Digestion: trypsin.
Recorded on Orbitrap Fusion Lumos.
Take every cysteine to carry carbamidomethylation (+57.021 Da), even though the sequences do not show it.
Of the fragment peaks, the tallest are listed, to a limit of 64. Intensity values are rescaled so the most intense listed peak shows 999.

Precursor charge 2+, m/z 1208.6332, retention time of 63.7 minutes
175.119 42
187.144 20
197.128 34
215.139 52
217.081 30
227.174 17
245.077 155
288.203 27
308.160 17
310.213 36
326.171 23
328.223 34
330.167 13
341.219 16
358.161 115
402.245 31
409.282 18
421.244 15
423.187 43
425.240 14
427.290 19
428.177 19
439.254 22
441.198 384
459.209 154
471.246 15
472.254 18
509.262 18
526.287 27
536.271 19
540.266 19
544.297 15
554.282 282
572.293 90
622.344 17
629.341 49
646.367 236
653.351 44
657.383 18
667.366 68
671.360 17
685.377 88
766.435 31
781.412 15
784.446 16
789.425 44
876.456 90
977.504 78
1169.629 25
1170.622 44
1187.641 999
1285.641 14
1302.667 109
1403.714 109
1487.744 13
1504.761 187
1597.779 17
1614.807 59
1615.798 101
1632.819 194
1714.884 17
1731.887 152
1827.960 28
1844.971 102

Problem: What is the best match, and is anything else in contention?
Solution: DELTILVQTTDPLTSE(+14.02)PFNLR
Estimated probability: 90%
Next best: none close

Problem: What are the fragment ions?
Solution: 175.119 y1, 187.144 int(LT-CO), 197.128 int(LT-H2O), 215.139 int(LT), 217.081 a2, 227.174 int(IL), 245.077 b2, 288.203 y2, 310.213 int(LTI-H2O), 326.171 int(DPL), 328.223 int(LTI), 330.167 a3, 341.219 int(LVQ), 358.161 b3, 402.245 y3, 427.290 int(TILV), 441.198 b4-H2O, 459.209 b4, 472.254 int(PFNL), 544.297 a5, 554.282 b5-H2O, 572.293 b5, 629.341 y5-NH3, 646.367 y5, 657.383 a6, 667.366 b6-H2O, 685.377 b6, 766.435 b7-H2O, 784.446 b7, 789.425 y6, 876.456 y7, 977.504 y8, 1169.629 y10-H2O, 1170.622 y10-NH3, 1187.641 y10, 1285.641 y11-NH3, 1302.667 y11, 1403.714 y12, 1487.744 y13-NH3, 1504.761 y13, 1614.807 y14-H2O, 1615.798 y14-NH3, 1632.819 y14, 1731.887 y15, 1827.960 y16-NH3, 1844.971 y16

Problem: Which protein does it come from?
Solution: Sugar transporter (CTM59_00725, A0A2M8TL88), residues 52 to 72; number of other genes with the same peptide: 9.